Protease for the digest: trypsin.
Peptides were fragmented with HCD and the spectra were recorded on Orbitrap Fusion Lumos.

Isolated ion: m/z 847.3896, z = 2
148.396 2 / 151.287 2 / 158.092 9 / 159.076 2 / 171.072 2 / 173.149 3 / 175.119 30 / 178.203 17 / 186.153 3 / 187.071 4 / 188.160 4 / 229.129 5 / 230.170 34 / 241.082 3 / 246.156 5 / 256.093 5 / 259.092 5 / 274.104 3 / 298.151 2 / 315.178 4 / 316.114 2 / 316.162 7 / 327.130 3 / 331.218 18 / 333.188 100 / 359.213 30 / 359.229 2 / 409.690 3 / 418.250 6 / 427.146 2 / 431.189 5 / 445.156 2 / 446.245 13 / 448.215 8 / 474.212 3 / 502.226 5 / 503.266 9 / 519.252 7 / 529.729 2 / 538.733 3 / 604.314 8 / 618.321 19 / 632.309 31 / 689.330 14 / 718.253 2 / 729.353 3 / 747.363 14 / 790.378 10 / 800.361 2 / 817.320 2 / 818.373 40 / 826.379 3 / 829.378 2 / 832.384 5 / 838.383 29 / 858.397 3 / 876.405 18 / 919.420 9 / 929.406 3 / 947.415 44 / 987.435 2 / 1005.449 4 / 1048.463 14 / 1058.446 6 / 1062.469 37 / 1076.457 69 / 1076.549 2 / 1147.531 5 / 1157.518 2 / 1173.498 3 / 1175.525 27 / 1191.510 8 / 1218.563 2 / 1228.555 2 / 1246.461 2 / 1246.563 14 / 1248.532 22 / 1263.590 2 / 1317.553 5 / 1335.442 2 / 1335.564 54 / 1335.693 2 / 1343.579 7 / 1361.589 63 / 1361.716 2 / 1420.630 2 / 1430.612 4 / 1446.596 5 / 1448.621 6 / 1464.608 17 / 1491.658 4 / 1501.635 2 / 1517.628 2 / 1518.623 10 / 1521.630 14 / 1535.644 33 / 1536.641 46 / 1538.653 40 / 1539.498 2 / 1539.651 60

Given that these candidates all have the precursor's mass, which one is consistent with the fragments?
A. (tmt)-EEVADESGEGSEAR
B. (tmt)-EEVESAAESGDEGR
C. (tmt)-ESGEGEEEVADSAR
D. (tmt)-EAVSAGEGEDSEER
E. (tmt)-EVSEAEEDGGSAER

Selected: C, (tmt)-ESGEGEEEVADSAR. Matches (b and y ions) = 7 for A, 4 for B, 25 for C, 3 for D and 5 for E.

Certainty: 99%
Peak labels:
175.119  y1
246.156  y2
333.188  y3
448.215  y4
519.252  y5
618.321  y6
747.363  y7
876.405  y8
1005.449  y9
1062.469  y10
1191.510  y11
1248.532  y12
1335.564  y13
359.213  b1
446.245  b2
503.266  b3
632.309  b4
689.330  b5
818.373  b6
947.415  b7
1076.457  b8
1175.525  b9
1246.563  b10
1361.589  b11
1448.621  b12
158.092  y1-NH3
229.129  y2-NH3
315.178  y3-H2O
316.162  y3-NH3
431.189  y4-NH3
502.226  y5-NH3
729.353  y7-H2O
858.397  y8-H2O
987.435  y9-H2O
1173.498  y11-H2O
1317.553  y13-H2O
800.361  b6-H2O
929.406  b7-H2O
1058.446  b8-H2O
1157.518  b9-H2O
1228.555  b10-H2O
1343.579  b11-H2O
1430.612  b12-H2O
1501.635  b13-H2O
331.218  a1
418.250  a2
604.314  a4
790.378  a6
919.420  a7
1048.463  a8
1147.531  a9
1218.563  a10
1420.630  a12
838.383  precursor-H2O 2+
159.076  internal SA
187.071  internal GE
241.082  internal EE-H2O
256.093  internal SGE-H2O
259.092  internal EE
274.104  internal SGE
316.114  internal EGE
445.156  internal EGEE
230.170  tag ion